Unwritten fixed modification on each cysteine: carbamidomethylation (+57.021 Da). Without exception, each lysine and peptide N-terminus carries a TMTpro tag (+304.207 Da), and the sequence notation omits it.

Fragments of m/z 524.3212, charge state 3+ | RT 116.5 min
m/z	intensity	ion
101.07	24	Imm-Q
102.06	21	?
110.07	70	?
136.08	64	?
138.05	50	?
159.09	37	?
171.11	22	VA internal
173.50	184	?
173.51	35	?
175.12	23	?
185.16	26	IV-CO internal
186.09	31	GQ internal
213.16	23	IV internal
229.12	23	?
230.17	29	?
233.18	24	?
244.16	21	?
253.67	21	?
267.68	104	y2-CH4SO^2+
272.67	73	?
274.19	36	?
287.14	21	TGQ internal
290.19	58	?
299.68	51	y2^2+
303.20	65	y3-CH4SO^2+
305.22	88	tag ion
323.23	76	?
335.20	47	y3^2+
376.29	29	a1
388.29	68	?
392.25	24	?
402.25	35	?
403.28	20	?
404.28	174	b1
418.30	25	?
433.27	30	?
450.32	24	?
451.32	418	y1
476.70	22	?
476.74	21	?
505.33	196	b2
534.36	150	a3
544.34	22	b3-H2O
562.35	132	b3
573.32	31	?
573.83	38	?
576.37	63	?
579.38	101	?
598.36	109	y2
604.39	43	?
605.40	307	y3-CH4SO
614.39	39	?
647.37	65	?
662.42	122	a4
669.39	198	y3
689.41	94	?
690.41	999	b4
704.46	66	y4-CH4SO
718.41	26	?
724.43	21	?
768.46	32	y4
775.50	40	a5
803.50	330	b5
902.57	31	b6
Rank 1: VTGQIVAM(+15.99)K (prob. 99%)
Elemental formula: C57[13C]14H125N13[15N]4O19S; Monoisotopic mass: 1569.9409 Da; Precursor mass error: +0.5 ppm; Backbone bonds with an ion: 8 of 8; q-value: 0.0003; From protein: Cyclin-dependent kinase 1 (Cdk1, P11440); Location: 25-33; Organism: Mus musculus

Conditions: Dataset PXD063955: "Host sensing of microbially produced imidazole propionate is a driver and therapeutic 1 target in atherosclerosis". Sample species: Mus musculus. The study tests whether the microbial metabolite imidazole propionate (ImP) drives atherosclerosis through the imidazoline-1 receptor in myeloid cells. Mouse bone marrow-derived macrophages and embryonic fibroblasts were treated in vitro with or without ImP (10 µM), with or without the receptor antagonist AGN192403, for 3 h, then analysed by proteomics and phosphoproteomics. Digest: trypsin. Measured on Orbitrap Fusion (HCD).